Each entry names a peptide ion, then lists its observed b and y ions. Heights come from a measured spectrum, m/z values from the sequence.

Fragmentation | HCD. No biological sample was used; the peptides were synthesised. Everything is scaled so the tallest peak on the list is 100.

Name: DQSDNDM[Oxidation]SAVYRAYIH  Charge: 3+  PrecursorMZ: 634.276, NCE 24
156.0768 [27][y(1)]  244.0928 [39][b(2)]  269.1608 [3][y(2)]  331.1248 [5][b(3)]  411.7165 [3][y(6)(2+)]  446.1518 [2][b(4)]  461.2507 [2][y(7)(2+)]  496.7693 [2][y(8)(2+)]
540.2853 [7][y(9)(2+)]  613.8030 [7][y(10)(2+)]  659.3624 [1][y(5)]  671.3165 [9][y(11)(2+)]  728.3379 [14][y(12)(2+)]  785.8514 [26][y(13)(2+)]  822.4257 [2][y(6)]  829.3674 [100][y(14)(2+)]

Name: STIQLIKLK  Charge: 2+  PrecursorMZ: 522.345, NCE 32
147.1128 [24][y(1)]  189.0870 [49][b(2)]  260.1969 [25][y(2)]  302.1711 [7][b(3)]  371.7629 [10][y(6)(2+)]  388.2918 [41][y(3)]  428.3049 [48][y(7)(2+)]  430.2296 [14][b(4)]
478.8288 [15][y(8)(2+)]  501.3759 [46][y(4)]  543.3137 [14][b(5)]  614.4600 [81][y(5)]  656.3978 [5][b(6)]  742.5186 [100][y(6)]  855.6026 [55][y(7)]  897.5768 [9][b(8)]
956.6503 [2][y(8)]

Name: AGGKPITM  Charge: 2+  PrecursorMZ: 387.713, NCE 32
129.0659 [29][b(2)]  150.0583 [100][y(1)]  186.0873 [4][b(3)]  251.1060 [48][y(2)]  314.1823 [14][b(4)]  352.1940 [2][y(7)(2+)]  364.1901 [2][y(3)]  411.2350 [9][b(5)]
461.2428 [48][y(4)]  524.3191 [31][b(6)]  589.3378 [4][y(5)]  625.3668 [9][b(7)]  646.3593 [6][y(6)]  703.3807 [21][y(7)]